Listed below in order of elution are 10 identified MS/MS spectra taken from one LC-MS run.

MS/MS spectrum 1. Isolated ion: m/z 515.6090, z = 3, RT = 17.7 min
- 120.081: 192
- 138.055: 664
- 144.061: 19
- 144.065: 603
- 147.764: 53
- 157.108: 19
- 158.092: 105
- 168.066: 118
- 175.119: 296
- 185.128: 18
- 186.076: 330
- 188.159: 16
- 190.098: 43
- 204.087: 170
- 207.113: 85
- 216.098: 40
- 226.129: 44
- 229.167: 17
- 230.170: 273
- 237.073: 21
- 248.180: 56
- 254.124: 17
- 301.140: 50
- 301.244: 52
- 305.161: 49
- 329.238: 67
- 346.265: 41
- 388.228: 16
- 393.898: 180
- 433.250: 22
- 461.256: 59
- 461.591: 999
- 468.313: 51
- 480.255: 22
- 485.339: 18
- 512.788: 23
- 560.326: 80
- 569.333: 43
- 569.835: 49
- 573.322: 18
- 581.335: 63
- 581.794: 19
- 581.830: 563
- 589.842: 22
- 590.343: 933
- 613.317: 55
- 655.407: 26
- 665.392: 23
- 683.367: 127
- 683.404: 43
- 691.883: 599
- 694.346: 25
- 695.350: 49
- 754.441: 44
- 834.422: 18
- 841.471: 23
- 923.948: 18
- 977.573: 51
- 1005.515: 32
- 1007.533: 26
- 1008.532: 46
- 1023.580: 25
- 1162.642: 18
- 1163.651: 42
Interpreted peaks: 175.119 y1; 480.255 y4; 695.350 y6; 329.238 b1; 485.339 b2; 157.108 y1-H2O; 158.092 y1-NH3; 305.161 y2-NH3; 834.422 y7-NH3; 468.313 b2-NH3; 683.404 b4-NH3; 754.441 b5-NH3; 841.471 b6-NH3; 301.244 a1; 138.055 HexNAc fragment oxonium; 144.065 HexNAc fragment oxonium; 168.066 HexNAc-2H2O oxonium; 186.076 HexNAc-H2O oxonium; 204.087 HexNAc oxonium; 393.898 Y0 3+; 461.591 Y1 3+; 590.343 Y0 2+; 691.883 Y1 2+; 216.098 internal-NT; 120.081 immonium F; 230.170 tag ion
First choice: [TMT6plex]-VRNTASFR with O-linked sugar of composition HexNAc1Hex1 (+365.132 Da); the site is not settled
Estimated probability: 0.90

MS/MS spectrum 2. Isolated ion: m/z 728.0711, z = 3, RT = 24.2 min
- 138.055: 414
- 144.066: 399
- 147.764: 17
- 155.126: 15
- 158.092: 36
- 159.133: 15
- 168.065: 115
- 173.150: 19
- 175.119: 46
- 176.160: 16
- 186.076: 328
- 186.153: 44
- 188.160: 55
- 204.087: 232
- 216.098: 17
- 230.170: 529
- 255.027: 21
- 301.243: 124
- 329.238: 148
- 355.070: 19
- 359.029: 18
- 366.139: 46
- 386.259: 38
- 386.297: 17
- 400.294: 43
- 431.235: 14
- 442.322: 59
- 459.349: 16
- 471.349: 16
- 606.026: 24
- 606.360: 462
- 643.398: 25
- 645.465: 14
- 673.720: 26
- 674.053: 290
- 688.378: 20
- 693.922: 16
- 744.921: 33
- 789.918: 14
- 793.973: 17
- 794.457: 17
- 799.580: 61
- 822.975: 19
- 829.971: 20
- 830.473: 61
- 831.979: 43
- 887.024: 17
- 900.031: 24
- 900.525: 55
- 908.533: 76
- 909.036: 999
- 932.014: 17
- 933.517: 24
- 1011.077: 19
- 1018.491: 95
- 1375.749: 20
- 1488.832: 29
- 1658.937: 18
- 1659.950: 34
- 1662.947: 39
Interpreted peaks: 175.119 y1; 431.235 y4; 1018.491 y10; 1375.749 y11; 688.378 y11 2+; 1488.832 y12; 744.921 y12 2+; 329.238 b1; 442.322 b2; 799.580 b3; 400.294 b3 2+; 643.398 b8 2+; 693.922 b9 2+; 158.092 y1-NH3; 301.243 a1; 138.055 HexNAc fragment oxonium; 144.066 HexNAc fragment oxonium; 168.065 HexNAc-2H2O oxonium; 186.076 HexNAc-H2O oxonium; 204.087 HexNAc oxonium; 366.139 HexHexNAc oxonium; 606.360 Y0 3+; 674.053 Y1 3+; 909.036 Y0 2+; 216.098 internal-NT; 471.349 internal-IK[TMT6plex]; 230.170 tag ion
First choice: [TMT6plex]-VIK[TMT6plex]PTSSNTAQGR plus O-linked sugar of composition HexNAc1Hex1 (+365.132 Da), site not determined
Estimated probability: 0.90

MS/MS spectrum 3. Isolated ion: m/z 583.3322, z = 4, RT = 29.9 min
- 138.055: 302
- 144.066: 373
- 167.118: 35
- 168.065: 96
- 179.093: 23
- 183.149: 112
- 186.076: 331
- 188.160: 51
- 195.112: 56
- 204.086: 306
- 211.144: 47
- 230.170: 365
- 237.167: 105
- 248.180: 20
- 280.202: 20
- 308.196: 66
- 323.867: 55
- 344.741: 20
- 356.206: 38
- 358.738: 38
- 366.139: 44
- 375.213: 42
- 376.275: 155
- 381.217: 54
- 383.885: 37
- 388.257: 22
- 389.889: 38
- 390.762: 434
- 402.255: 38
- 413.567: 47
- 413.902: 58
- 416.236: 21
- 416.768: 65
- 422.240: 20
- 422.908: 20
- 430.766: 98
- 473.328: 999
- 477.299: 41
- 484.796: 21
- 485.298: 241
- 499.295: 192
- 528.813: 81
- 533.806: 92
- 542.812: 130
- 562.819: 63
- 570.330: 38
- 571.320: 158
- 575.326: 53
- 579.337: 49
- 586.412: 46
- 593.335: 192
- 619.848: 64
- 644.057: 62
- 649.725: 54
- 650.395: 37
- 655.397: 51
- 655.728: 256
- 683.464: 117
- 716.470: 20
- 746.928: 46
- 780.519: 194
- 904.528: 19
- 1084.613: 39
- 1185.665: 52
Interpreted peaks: 376.275 y1; 473.328 y2; 237.167 y2 2+; 586.412 y3; 683.464 y4; 780.519 y5; 390.762 y5 2+; 716.470 b2; 358.738 b2 2+; 402.255 b3 2+; 430.766 b4 2+; 499.295 b5 2+; 1084.613 b6; 542.812 b6 2+; 1185.665 b7; 593.335 b7 2+; 746.928 b10 2+; 533.806 b6-H2O 2+; 138.055 HexNAc fragment oxonium; 144.066 HexNAc fragment oxonium; 168.065 HexNAc-2H2O oxonium; 186.076 HexNAc-H2O oxonium; 204.086 HexNAc oxonium; 366.139 HexHexNAc oxonium; 655.728 Y0 3+; 167.118 internal-PP-CO; 183.149 internal-PL-CO; 195.112 internal-PP; 211.144 internal-PL; 308.196 internal-PPL; 230.170 tag ion
First choice: [TMT6plex]-K[TMT6plex]ESGHSTPPLPK[TMT6plex], carrying O-linked sugar of composition HexNAc1Hex1 (+365.132 Da) at an undetermined site
Estimated probability: 0.90

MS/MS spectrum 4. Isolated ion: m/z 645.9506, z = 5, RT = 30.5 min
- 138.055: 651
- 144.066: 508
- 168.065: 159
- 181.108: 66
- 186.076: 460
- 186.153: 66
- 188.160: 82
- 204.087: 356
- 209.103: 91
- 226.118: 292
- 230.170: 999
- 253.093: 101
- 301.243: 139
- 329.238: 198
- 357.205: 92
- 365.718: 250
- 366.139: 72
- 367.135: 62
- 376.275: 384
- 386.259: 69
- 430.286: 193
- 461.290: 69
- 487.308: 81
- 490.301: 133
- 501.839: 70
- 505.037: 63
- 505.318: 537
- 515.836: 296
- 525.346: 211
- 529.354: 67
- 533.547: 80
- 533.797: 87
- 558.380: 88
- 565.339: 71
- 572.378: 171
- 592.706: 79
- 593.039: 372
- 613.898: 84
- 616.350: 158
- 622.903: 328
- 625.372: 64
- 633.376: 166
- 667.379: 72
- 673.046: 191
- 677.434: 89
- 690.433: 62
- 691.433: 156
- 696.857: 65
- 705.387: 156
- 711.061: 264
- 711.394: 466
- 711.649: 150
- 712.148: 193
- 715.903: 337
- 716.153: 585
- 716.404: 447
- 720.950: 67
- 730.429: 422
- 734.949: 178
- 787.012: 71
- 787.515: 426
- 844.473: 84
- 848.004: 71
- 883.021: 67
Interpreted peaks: 376.275 y1; 505.318 y2; 633.376 y3; 730.429 y4; 365.718 y4 2+; 844.473 y5; 696.857 y10 2+; 329.238 b1; 430.286 b2; 529.354 b3; 515.836 b6 2+; 572.378 b7 2+; 622.903 b8 2+; 691.433 b9 2+; 461.290 b9 3+; 734.949 b10 2+; 490.301 b10 3+; 565.339 b12 3+; 883.021 b13 2+; 673.046 b15 3+; 711.061 b16 3+; 487.308 y2-H2O; 616.350 y3-NH3; 357.205 y4-NH3 2+; 613.898 b8-H2O 2+; 301.243 a1; 138.055 HexNAc fragment oxonium; 144.066 HexNAc fragment oxonium; 168.065 HexNAc-2H2O oxonium; 186.076 HexNAc-H2O oxonium; 204.087 HexNAc oxonium; 366.139 HexHexNAc oxonium; 715.903 Y0 4+; 181.108 internal-AH-CO; 209.103 internal-AH; 226.118 internal-PQ; 253.093 internal-HD; 367.135 internal-HDN; 230.170 tag ion; 711.394 b16 3+ isotope; 716.153 Y0 4+ isotope; 716.404 Y0 4+ 2nd isotope
First choice: [TMT6plex]-VTVSGK[TMT6plex]ITHSPQAHDNPQEK[TMT6plex] plus O-linked sugar of composition HexNAc1Hex1 (+365.132 Da), site not determined
Estimated probability: 0.90

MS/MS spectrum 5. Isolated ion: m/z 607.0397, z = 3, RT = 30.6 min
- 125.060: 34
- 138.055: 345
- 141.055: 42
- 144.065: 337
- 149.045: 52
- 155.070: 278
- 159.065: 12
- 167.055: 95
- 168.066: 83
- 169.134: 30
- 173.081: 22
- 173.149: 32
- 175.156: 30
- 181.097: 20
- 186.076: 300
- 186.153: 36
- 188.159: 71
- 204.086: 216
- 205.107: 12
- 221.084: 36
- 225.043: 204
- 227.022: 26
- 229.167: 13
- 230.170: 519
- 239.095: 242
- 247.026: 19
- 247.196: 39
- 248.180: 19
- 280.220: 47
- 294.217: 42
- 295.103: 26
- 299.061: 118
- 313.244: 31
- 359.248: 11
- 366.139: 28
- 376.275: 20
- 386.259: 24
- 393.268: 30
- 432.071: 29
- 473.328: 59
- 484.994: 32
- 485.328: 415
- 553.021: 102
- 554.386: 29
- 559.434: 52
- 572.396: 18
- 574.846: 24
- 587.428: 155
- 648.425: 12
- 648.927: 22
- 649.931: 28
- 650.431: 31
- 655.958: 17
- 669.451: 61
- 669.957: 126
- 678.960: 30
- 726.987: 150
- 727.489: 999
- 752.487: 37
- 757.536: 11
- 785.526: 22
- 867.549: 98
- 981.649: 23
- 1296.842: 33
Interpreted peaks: 376.275 y1; 473.328 y2; 572.396 y3; 669.451 y4; 867.549 y6; 587.428 b1; 294.217 b1 2+; 785.526 b3; 393.268 b3 2+; 981.649 b5; 359.248 y1-NH3; 554.386 y3-H2O; 752.487 y5-H2O; 559.434 a1; 757.536 a3; 138.055 HexNAc fragment oxonium; 144.065 HexNAc fragment oxonium; 168.066 HexNAc-2H2O oxonium; 186.076 HexNAc-H2O oxonium; 204.086 HexNAc oxonium; 366.139 HexHexNAc oxonium; 485.328 Y0 3+; 553.021 Y1 3+; 727.489 Y0 2+; 230.170 tag ion
First choice: [TMT6plex]-K[TMT6plex]PT[Glycan:O-HexNAc1Hex1]PVPK[TMT6plex]
Estimated probability: 0.90
Mass error: +0.8 ppm; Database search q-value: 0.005; Protein: Titin (TTN, Q8WZ42)

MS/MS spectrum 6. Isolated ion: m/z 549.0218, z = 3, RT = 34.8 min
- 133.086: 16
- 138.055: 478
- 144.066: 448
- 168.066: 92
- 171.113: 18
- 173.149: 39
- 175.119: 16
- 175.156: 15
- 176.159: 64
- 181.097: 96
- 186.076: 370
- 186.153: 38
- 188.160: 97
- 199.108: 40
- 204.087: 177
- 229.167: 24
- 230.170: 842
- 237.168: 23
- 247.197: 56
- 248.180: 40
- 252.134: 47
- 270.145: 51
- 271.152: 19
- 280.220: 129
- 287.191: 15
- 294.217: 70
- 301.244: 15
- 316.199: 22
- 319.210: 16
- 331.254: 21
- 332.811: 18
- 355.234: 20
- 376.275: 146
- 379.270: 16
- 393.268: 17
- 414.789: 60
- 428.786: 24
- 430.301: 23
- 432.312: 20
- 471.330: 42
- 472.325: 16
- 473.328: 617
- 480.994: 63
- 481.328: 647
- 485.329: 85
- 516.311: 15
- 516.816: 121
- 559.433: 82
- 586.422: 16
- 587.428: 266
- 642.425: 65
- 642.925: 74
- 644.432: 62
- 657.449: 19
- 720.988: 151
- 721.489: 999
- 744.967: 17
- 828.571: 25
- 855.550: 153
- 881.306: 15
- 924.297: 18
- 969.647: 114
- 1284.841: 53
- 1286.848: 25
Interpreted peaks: 376.275 y1; 473.328 y2; 237.168 y2 2+; 657.449 y4; 855.550 y6; 587.428 b1; 294.217 b1 2+; 393.268 b3 2+; 428.786 b4 2+; 969.647 b5; 485.329 b5 2+; 559.433 a1; 138.055 HexNAc fragment oxonium; 144.066 HexNAc fragment oxonium; 168.066 HexNAc-2H2O oxonium; 186.076 HexNAc-H2O oxonium; 204.087 HexNAc oxonium; 481.328 Y0 3+; 721.489 Y0 2+; 171.113 internal-PT-CO; 181.097 internal-PT-H2O; 199.108 internal-PT; 252.134 internal-PTA-H2O; 270.145 internal-PTA; 230.170 tag ion
First choice: [TMT6plex]-K[TMT6plex]PT[Glycan:O-HexNAc1]AIPK[TMT6plex]
Estimated probability: 0.90
Mass error: +0.3 ppm; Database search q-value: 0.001; Protein: CD99 antigen (CD99, P14209)

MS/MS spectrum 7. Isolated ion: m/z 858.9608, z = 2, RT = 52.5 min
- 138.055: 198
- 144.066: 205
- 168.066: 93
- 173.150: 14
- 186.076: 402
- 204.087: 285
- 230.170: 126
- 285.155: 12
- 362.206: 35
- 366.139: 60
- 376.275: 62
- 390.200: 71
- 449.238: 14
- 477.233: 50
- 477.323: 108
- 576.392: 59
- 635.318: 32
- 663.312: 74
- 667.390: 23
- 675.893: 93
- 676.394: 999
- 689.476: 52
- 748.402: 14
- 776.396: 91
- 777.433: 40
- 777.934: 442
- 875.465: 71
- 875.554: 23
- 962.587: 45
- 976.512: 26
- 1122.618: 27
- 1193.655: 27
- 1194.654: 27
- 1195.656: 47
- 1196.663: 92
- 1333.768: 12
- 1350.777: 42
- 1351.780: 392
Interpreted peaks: 376.275 y1; 477.323 y2; 576.392 y3; 689.476 y4; 875.554 y5; 962.587 y6; 390.200 b1; 477.233 b2; 663.312 b3; 776.396 b4; 875.465 b5; 976.512 b6; 362.206 a1; 449.238 a2; 635.318 a3; 748.402 a4; 138.055 HexNAc fragment oxonium; 144.066 HexNAc fragment oxonium; 168.066 HexNAc-2H2O oxonium; 186.076 HexNAc-H2O oxonium; 204.087 HexNAc oxonium; 366.139 HexHexNAc oxonium; 676.394 Y0 2+; 777.934 Y1 2+; 1351.780 Y0; 230.170 tag ion
First choice: [TMT6plex]-C[Carbamidomethyl]SWLVTK[TMT6plex], carrying O-linked sugar of composition HexNAc1Hex1 (+365.132 Da) at an undetermined site
Estimated probability: 0.90

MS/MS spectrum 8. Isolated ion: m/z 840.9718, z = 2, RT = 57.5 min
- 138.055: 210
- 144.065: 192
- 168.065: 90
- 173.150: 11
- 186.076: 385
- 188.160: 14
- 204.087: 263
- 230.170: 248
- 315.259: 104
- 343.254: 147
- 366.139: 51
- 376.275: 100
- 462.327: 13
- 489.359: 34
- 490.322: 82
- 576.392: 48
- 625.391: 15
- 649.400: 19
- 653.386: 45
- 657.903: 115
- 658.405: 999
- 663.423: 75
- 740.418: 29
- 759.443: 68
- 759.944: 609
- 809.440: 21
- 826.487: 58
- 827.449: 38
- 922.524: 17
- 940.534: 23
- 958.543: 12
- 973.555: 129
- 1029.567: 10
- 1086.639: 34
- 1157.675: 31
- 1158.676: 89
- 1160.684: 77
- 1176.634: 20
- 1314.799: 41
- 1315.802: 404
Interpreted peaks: 376.275 y1; 489.359 y2; 576.392 y3; 663.423 y4; 826.487 y5; 973.555 y6; 343.254 b1; 490.322 b2; 653.386 b3; 740.418 b4; 827.449 b5; 940.534 b6; 809.440 b5-H2O; 922.524 b6-H2O; 315.259 a1; 462.327 a2; 625.391 a3; 138.055 HexNAc fragment oxonium; 144.065 HexNAc fragment oxonium; 168.065 HexNAc-2H2O oxonium; 186.076 HexNAc-H2O oxonium; 204.087 HexNAc oxonium; 366.139 HexHexNAc oxonium; 658.405 Y0 2+; 759.944 Y1 2+; 1315.802 Y0; 230.170 tag ion
First choice: [TMT6plex]-IFYSSIK[TMT6plex] + O-linked sugar of composition HexNAc1Hex1 (+365.132 Da) (site open)
Estimated probability: 0.90

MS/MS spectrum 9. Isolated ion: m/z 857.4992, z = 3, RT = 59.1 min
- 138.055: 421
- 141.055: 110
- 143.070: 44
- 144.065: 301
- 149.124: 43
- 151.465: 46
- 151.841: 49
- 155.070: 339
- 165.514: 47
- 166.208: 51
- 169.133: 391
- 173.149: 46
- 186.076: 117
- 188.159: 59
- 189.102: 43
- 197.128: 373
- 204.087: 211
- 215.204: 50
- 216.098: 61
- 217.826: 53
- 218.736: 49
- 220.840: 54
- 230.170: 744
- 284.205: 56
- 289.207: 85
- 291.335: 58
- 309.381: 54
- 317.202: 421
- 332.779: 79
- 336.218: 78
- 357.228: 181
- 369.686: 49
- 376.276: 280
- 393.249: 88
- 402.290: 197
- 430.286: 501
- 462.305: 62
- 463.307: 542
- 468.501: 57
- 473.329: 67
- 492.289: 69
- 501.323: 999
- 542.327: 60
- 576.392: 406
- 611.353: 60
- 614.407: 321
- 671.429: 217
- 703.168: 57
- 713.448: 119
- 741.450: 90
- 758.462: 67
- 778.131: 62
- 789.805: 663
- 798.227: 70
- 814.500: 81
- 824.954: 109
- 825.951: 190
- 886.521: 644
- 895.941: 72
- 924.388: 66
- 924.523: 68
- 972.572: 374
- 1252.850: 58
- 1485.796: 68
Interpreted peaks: 376.276 y1; 463.307 y2; 576.392 y3; 713.448 y4; 357.228 y4 2+; 814.500 y5; 972.572 y7; 741.450 y12 2+; 317.202 b1; 430.286 b2; 501.323 b3; 614.407 b4; 671.429 b5; 758.462 b6; 886.521 b7; 289.207 a1; 402.290 a2; 473.329 a3; 138.055 HexNAc fragment oxonium; 144.065 HexNAc fragment oxonium; 186.076 HexNAc-H2O oxonium; 204.087 HexNAc oxonium; 789.805 Y0 3+; 169.133 internal-PV-CO; 197.128 internal-PV; 216.098 internal-SQ; 230.170 tag ion
First choice: [TMT6plex]-SIAIGSQPVLTVGTTHISK[TMT6plex] plus O-linked sugar of composition HexNAc1 (+203.079 Da), site not determined
Estimated probability: 0.90

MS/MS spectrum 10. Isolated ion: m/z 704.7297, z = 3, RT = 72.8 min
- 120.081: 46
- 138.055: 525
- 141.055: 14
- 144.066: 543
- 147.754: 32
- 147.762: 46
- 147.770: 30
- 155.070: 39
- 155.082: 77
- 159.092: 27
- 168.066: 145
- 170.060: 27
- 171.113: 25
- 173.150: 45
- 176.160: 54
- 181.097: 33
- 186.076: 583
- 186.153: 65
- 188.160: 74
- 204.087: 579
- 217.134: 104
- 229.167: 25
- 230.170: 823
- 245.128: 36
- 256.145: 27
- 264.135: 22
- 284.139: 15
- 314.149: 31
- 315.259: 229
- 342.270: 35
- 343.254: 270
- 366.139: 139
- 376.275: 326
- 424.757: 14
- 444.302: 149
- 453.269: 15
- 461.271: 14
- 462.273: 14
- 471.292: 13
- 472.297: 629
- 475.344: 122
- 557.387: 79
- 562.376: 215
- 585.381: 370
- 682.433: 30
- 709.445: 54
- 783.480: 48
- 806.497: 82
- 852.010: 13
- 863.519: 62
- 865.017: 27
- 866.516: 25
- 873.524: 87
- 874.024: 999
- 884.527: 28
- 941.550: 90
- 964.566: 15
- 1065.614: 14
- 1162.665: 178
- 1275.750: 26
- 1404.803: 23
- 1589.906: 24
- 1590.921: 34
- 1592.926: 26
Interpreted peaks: 376.275 y1; 475.344 y2; 562.376 y3; 709.445 y4; 806.497 y5; 863.519 y6; 964.566 y7; 1065.614 y8; 1162.665 y9; 1275.750 y10; 1404.803 y11; 343.254 b1; 472.297 b2; 585.381 b3; 682.433 b4; 783.480 b5; 884.527 b6; 941.550 b7; 866.516 b6-H2O; 315.259 a1; 444.302 a2; 557.387 a3; 138.055 HexNAc fragment oxonium; 144.066 HexNAc fragment oxonium; 168.066 HexNAc-2H2O oxonium; 186.076 HexNAc-H2O oxonium; 204.087 HexNAc oxonium; 366.139 HexHexNAc oxonium; 874.024 Y0 2+; 155.082 internal-GP; 217.134 internal-PF-CO; 245.128 internal-PF; 120.081 immonium F; 230.170 tag ion
First choice: [TMT6plex]-IELPTTGPFSVK[TMT6plex], carrying O-linked sugar of composition HexNAc1Hex1 (+365.132 Da) at an undetermined site
Estimated probability: 0.90

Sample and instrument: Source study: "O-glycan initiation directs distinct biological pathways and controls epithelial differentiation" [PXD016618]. Sample origin: Homo sapiens. Experimental condition: run type: fraction series; strain: HaCaT; material: keratinocyte cell line; extract: Jacalin lectin enriched desialylated O-glycopeptides; method: TMT10plex, Orbitrap Fusion, HCD/ETD; mixed conditions: wild type, GALNT1 knockout, GALNT2 knockout, GALNT3 knockout (three clones each); fraction: high pH fraction 7. Digested with trypsin.